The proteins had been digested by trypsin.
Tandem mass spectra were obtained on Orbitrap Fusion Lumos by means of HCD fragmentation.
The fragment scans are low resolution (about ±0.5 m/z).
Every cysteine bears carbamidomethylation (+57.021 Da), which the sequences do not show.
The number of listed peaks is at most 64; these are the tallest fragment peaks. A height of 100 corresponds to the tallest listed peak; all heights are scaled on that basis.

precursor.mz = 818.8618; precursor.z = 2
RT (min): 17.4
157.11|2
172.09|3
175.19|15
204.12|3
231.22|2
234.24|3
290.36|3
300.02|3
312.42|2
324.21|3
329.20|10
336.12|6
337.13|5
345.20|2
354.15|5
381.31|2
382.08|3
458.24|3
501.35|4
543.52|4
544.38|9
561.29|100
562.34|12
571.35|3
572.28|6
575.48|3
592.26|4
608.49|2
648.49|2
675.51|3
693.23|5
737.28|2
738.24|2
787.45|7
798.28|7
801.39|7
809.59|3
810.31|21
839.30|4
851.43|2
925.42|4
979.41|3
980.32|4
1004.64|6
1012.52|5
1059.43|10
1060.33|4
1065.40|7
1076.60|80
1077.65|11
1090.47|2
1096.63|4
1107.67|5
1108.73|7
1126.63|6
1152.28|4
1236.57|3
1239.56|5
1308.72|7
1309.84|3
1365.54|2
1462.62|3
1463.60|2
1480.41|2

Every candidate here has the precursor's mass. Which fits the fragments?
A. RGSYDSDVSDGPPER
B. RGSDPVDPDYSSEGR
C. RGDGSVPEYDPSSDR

Pick C, RGDGSVPEYDPSSDR. How many b and y ions does each candidate match? 4 for A, 4 for B and 12 for C.

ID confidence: 99%
Peak assignments:
- y1-H2O, 157.11
- y1, 175.19
- y2, 290.36
- b3, 329.20
- a6 or y5-NH3, 544.38
- y5, 561.29
- y5 13C, 562.34
- b6, 572.28
- b8, 798.28
- y7, 839.30
- b10-NH3, 1059.43
- b10-NH3 13C, 1060.33
- y9, 1065.40
- b10, 1076.60
- b10 13C, 1077.65
- y12, 1308.72
- y12 13C, 1309.84